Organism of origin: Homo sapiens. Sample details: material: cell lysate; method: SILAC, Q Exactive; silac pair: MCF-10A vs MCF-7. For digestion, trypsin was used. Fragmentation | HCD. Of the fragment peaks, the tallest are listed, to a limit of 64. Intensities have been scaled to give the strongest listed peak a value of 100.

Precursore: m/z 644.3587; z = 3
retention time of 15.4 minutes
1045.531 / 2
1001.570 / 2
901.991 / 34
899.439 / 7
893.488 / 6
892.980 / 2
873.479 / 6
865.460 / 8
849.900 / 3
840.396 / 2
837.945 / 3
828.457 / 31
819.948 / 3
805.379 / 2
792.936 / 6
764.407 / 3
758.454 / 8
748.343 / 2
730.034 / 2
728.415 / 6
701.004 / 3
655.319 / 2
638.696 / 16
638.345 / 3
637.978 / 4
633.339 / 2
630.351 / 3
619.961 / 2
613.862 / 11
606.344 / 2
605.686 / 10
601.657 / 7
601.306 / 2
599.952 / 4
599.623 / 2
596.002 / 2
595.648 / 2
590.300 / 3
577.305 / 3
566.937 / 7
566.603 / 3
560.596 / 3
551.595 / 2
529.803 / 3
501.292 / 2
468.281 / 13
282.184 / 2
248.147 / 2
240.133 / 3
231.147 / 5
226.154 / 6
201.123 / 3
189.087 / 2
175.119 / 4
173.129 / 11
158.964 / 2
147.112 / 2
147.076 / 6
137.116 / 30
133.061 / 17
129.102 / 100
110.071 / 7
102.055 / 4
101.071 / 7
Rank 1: KFAETQPKKDTPRKEK
Assignment confidence: 0.99
Formula: C85H143N25O26
Precursor error: -4.8 ppm
Protein match: Elongation factor 1-gamma (EEF1G, P26641)
Location: 220-235
Species: Homo sapiens
Neutral mass: 1930.054 Da
Fragment assignments: 147.11 [y1], 758.45 [y6], 873.48 [y7], 1001.57 [y8], 501.29 [y8^2], 613.86 [y10^2], 728.42 [y12^2], 792.94 [y13^2], 901.99 [y15^2], 577.31 [b5], 529.80 [b9^2], 764.41 [b13^2], 828.46 [b14^2], 892.98 [b15^2], 129.10 [y1-H2O], 893.49 [y15-NH3^2], 819.95 [b14-NH3^2], 638.70 [parent-NH3^3], 101.07 [Imm-Q], 102.06 [Imm-E]